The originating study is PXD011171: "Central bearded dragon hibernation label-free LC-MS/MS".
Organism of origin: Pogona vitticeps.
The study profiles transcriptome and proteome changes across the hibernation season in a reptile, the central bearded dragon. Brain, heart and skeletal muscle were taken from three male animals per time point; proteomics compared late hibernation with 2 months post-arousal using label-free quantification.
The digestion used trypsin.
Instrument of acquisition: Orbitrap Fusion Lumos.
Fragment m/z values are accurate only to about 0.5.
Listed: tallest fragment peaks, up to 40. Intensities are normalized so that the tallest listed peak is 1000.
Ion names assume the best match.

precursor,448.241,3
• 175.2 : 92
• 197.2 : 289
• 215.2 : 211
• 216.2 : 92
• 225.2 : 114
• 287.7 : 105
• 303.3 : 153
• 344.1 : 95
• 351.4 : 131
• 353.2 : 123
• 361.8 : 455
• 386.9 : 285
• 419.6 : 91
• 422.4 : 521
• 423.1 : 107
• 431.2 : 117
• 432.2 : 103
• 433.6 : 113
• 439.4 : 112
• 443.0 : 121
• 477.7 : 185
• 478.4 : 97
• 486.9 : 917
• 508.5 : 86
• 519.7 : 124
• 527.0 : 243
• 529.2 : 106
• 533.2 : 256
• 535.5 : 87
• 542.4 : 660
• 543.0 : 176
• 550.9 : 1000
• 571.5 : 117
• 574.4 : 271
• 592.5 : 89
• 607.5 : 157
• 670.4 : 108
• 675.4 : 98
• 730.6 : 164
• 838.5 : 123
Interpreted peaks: [(175.2, "y1 +R"), (303.3, "y2 +Q"), (351.4, "y5++ +LRE"), (386.9, "y6++ +A"), (422.4, "y7++ +A"), (486.9, "y8++ +E"), (550.9, "y9++ +Q"), (607.5, "y10++ +L"), (353.2, "b3-H2O"), (215.2, "a2")]
Peptide: ELQEAALREQR (very high, 99%)
Mods: none
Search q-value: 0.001
Residues whose order the peaks leave open: L7-E9